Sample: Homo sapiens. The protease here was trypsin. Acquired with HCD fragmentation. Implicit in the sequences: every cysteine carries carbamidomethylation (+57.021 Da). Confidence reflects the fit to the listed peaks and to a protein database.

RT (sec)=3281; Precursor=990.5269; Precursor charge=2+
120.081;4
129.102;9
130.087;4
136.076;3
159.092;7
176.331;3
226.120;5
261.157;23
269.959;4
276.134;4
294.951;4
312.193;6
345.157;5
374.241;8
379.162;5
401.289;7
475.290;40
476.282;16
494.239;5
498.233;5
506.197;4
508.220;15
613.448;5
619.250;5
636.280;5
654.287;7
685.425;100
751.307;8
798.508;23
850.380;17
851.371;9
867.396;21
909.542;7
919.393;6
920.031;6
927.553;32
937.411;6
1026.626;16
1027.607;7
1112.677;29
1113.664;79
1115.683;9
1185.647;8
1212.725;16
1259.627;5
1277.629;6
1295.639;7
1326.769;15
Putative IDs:
- YGGTFQNVSVQ[+0.9840]LPITLNK: 99%
Mods: deamidation on Q11
Calculated mass: 1979.0364 Da
Fragment annotation:
685.43: y6
1113.66: y10
475.29: y4
927.55: y8
261.16: y2
798.51: y7
867.40: b8
850.38: b8-NH3
1026.63: y9
1212.73: y11
508.22: b5-H2O
1326.77: y12
129.10: y1-H2O
374.24: y3
751.31: b7-NH3
1295.64: b12
654.29: b6
909.54: y8-H2O
1277.63: b12-H2O
312.19: internal-PIT
937.41: b9-NH3
636.28: b6-H2O
379.16: b4
276.13: internal-FQ
120.08: immonium F
130.09: y1-NH3
136.08: immonium Y